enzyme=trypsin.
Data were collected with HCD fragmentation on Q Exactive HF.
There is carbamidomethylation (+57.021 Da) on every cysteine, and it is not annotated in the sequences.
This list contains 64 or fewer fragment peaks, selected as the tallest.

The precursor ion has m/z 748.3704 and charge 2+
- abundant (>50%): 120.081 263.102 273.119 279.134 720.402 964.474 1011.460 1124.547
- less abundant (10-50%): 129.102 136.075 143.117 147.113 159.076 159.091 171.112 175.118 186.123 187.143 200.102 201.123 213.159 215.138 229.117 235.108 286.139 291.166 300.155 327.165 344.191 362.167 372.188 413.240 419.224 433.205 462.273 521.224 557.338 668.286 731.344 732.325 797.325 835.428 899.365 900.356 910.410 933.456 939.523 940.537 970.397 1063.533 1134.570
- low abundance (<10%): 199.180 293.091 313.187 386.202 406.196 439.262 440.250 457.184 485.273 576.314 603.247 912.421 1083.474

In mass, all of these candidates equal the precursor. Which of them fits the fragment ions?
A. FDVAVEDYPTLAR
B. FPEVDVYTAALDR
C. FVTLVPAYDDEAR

(A)

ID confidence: 90%
Annotation: y1 = 175.118, y5 = 557.338, y6 = 720.402, y7 = 835.428, y8 = 964.474, y9 = 1063.533, y10 = 1134.570, b2 = 263.102, b3 = 362.167, b4 = 433.205, a2 = 235.108, internal DVA = 286.139, internal AVE = 300.155, Imm-F = 120.081, Imm-Y = 136.075